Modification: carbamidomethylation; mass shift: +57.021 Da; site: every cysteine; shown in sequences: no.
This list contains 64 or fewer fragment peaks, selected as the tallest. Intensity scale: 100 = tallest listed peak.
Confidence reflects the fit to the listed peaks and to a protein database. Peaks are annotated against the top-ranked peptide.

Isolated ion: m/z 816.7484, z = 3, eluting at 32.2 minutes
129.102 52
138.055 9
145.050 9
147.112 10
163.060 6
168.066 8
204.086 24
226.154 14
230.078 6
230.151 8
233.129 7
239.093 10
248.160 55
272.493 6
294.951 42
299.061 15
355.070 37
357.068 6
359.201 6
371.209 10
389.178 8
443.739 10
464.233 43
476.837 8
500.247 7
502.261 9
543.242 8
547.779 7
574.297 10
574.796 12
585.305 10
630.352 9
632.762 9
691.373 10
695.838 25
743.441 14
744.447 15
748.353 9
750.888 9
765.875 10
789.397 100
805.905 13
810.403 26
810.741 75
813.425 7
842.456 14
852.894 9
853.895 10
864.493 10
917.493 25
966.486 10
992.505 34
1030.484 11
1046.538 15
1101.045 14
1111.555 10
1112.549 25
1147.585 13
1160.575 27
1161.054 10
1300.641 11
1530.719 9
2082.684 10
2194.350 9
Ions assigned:
147.112 y1
248.160 y2
464.233 y4
789.397 y7
917.493 y8
1046.538 y9
1147.585 y10
574.297 y10++
695.838 y12++
852.894 y15++
1111.555 y19++
226.154 b2
630.352 b5
743.441 b6
1300.641 b11
1530.719 b13
765.875 b13++
992.505 b17++
129.102 y1-H2O
230.151 y2-H2O
371.209 b3-H2O
500.247 b4-NH3
810.403 p-H2O+++
810.741 p-NH3+++
230.078 int(DN)
389.178 int(PYQ)
574.796 y10++ 13C
744.447 b6 13C
Suggested sequence: KPYQLIAQDNETEKPIDSETK via the M+1 peak
Confidence: 90%
Lower-ranked matches: nothing close
Modifications: none
Monoisotopic mass: 2446.2227 Da
Matched intensity: 59%
Protein match: Excitatory amino acid transporter 1 (SLC1A3, P43003)
Location: 521-541
Organism: Homo sapiens
Precursor neutral mass: 2447.223 Da (M+1 peak)
Order not shown by the fragments: K1-P2, Y3-L5, A7-D9, N10-E11, P15-D17, S18-E19

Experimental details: The sample originates from Homo sapiens. For digestion, trypsin was used. The spectra were recorded with HCD fragmentation.